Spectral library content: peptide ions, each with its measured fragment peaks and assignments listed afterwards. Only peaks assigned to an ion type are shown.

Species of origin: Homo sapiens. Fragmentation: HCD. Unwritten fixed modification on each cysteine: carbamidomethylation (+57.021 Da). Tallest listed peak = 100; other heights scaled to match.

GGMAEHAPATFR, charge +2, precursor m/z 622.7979
mz: 104.053, int: 4 Imm-M
mz: 110.072, int: 34 Imm-H
mz: 120.081, int: 5 Imm-F
mz: 158.093, int: 3 y1-NH3
mz: 169.097, int: 3 int(AP)
mz: 175.119, int: 16 y1
mz: 181.109, int: 7 int(HA-CO)
mz: 201.087, int: 4 int(AE)
mz: 203.085, int: 2 int(MA)
mz: 209.104, int: 18 int(HA)
mz: 218.096, int: 31 a3
mz: 239.114, int: 2 int(EH-CO)
mz: 246.091, int: 41 b3
mz: 249.098, int: 5 int(EH-H2O)
mz: 249.124, int: 2 int(TF)
mz: 267.109, int: 8 int(EH)
mz: 270.145, int: 3 int(PAT)
mz: 305.161, int: 4 y2-NH3
mz: 317.128, int: 21 b4
mz: 320.136, int: 5 int(AEH-H2O)
mz: 322.188, int: 4 y2
mz: 338.147, int: 17 int(AEH)
mz: 400.215, int: 16 y7++
mz: 406.209, int: 3 y3-NH3
mz: 409.184, int: 6 int(AEHA)
mz: 418.176, int: 2 a5
mz: 423.236, int: 3 y3
mz: 446.171, int: 8 b5
mz: 455.731, int: 4 y8-H2O++
mz: 464.737, int: 2 y8++
mz: 469.187, int: 2 int(MAEH)
mz: 494.274, int: 3 y4
mz: 500.255, int: 6 y9++
mz: 555.235, int: 10 a6
mz: 565.775, int: 4 y10++
mz: 573.317, int: 2 y5-H2O
mz: 574.299, int: 11 y5-NH3
mz: 583.230, int: 19 b6
mz: 591.326, int: 100 y5
mz: 626.273, int: 3 a7
mz: 644.353, int: 2 y6-H2O
mz: 645.335, int: 3 y6-NH3
mz: 654.268, int: 11 b7
mz: 662.363, int: 63 y6
mz: 782.396, int: 3 y7-NH3
mz: 799.424, int: 48 y7
mz: 910.457, int: 3 y8-H2O
mz: 928.466, int: 23 y8
mz: 981.492, int: 2 y9-H2O
mz: 982.487, int: 2 y9-H2O M+1
mz: 999.503, int: 36 y9
Confidence in the match: 99%

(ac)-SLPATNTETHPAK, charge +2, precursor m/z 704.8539
mz: 110.071, int: 2 Imm-H
mz: 129.101, int: 4 y1-H2O
mz: 130.085, int: 1 y1-NH3
mz: 141.101, int: 9 int(PA-CO)
mz: 147.112, int: 4 y1
mz: 169.096, int: 15 int(PA)
mz: 218.148, int: 1 y2
mz: 225.122, int: 13 b2-H2O
mz: 235.117, int: 2 int(HP)
mz: 243.133, int: 1 b2
mz: 270.143, int: 7 int(PAT)
mz: 297.192, int: 1 y3-H2O
mz: 315.201, int: 26 y3
mz: 340.185, int: 7 b3
mz: 384.184, int: 2 int(PATN)
mz: 411.221, int: 1 b4
mz: 434.248, int: 2 y4-H2O
mz: 452.258, int: 3 y4
mz: 485.234, int: 1 int(PATNT)
mz: 490.738, int: 2 y9-H2O++
mz: 499.746, int: 6 y9++
mz: 553.311, int: 8 y5
mz: 574.785, int: 25 y11-H2O++
mz: 583.790, int: 100 y11++
mz: 614.278, int: 1 int(PATNTE)
mz: 640.341, int: 9 y12++
mz: 682.350, int: 7 y6
mz: 696.345, int: 2 parent-NH3++
mz: 783.389, int: 9 y7
mz: 880.415, int: 2 y8-NH3
mz: 897.439, int: 16 y8
mz: 980.472, int: 1 y9-H2O
mz: 981.469, int: 2 y9-NH3
mz: 998.488, int: 25 y9
mz: 1069.514, int: 16 y10
mz: 1148.557, int: 2 y11-H2O
mz: 1149.555, int: 2 y11-NH3
mz: 1166.577, int: 40 y11
Confidence in the match: 99%

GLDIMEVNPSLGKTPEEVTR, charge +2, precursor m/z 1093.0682
mz: 143.118, int: 6 a2
mz: 171.113, int: 6 b2
mz: 175.119, int: 8 y1
mz: 201.123, int: 8 int(SL)
mz: 229.118, int: 5 int(LD)
mz: 245.132, int: 3 int(IM)
mz: 261.090, int: 10 int(ME)
mz: 276.167, int: 5 y2
mz: 286.140, int: 47 b3
mz: 360.159, int: 9 int(DIM)
mz: 371.229, int: 19 a4
mz: 374.174, int: 6 int(IME)
mz: 375.235, int: 6 y3
mz: 399.224, int: 21 b4
mz: 474.202, int: 4 int(MEVN)
mz: 483.292, int: 4 int(PSLGK)
mz: 489.201, int: 6 int(DIME)
mz: 502.270, int: 5 a5
mz: 504.277, int: 10 y4
mz: 530.264, int: 10 b5
mz: 631.312, int: 7 a6
mz: 657.357, int: 12 y12++
mz: 659.307, int: 17 b6
mz: 714.380, int: 9 y13++
mz: 730.374, int: 38 y6
mz: 758.376, int: 8 b7
mz: 763.914, int: 5 y14++
mz: 831.421, int: 21 y7
mz: 959.516, int: 7 y8
mz: 1016.537, int: 31 y9
mz: 1129.621, int: 10 y10
mz: 1216.653, int: 11 y11
mz: 1295.695, int: 4 y12-H2O
mz: 1296.688, int: 6 y12-NH3
mz: 1313.706, int: 100 y12
mz: 1409.745, int: 4 y13-H2O
mz: 1410.725, int: 12 y13-NH3
mz: 1427.750, int: 59 y13
mz: 1526.817, int: 23 y14
mz: 1638.840, int: 4 y15-NH3
mz: 1655.860, int: 15 y15
mz: 1786.902, int: 11 y16
Confidence in the match: 99%

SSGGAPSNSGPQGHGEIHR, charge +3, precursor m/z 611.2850
mz: 127.087, int: 24 int(GP-CO)
mz: 129.066, int: 10 int(GA)
mz: 147.076, int: 12 a2
mz: 155.081, int: 18 int(GP)
mz: 157.061, int: 7 b2-H2O
mz: 175.072, int: 8 b2
mz: 175.119, int: 24 y1
mz: 202.082, int: 8 int(SN)
mz: 214.083, int: 7 b3-H2O
mz: 226.119, int: 6 int(PQ)
mz: 289.115, int: 11 b4
mz: 324.132, int: 7 int(HGE)
mz: 332.157, int: 8 a5
mz: 342.142, int: 10 b5-H2O
mz: 360.153, int: 10 b5
mz: 544.271, int: 9 y10++
mz: 554.300, int: 7 y4
mz: 587.791, int: 9 y11++
mz: 605.286, int: 9 parent-H2O+++
mz: 644.809, int: 11 y12++
mz: 679.326, int: 8 y13-H2O++
mz: 688.326, int: 28 y13++
mz: 727.851, int: 9 y14-H2O++
mz: 728.342, int: 15 y14-NH3++
mz: 736.854, int: 100 y14++
mz: 748.385, int: 7 y6
mz: 805.404, int: 13 y7
mz: 829.389, int: 13 y17++
mz: 1030.506, int: 16 y9
mz: 1087.540, int: 10 y10
Confidence in the match: 99%